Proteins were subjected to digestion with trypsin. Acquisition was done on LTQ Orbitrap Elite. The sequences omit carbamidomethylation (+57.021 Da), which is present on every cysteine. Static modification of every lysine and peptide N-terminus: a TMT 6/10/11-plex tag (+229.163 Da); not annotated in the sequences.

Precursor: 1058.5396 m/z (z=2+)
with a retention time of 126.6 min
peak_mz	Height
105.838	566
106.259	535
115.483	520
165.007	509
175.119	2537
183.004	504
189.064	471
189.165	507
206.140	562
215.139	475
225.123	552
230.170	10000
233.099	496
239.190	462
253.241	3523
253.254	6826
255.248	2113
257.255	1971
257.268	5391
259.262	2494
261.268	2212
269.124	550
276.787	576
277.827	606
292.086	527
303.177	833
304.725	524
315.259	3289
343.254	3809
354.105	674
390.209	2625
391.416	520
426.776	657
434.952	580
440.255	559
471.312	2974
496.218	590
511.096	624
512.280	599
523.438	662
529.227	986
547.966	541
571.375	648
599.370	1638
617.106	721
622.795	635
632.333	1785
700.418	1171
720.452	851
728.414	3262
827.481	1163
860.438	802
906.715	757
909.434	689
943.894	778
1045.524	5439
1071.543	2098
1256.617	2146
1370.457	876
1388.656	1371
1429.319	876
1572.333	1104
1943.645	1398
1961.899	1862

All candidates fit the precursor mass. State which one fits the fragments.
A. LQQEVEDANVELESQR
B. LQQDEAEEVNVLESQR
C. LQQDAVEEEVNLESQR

The answer is A.

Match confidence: 99%
Annotated peaks: {"y1 +R": 175.119, "y2 +Q": 303.177, "y3 +S": 390.209, "y5 +LE": 632.333, "y7 +VE": 860.438, "y9 +AN": 1045.524, "y12 +VED": 1388.656, "b1 +L": 343.254, "b2 +Q": 471.312, "b3 +Q": 599.370, "b4 +E": 728.414, "b5 +V": 827.481, "b7 +ED": 1071.543, "b9 +AN": 1256.617, "a1": 315.259, "a3": 571.375, "a4": 700.418, "whole tag": 230.170}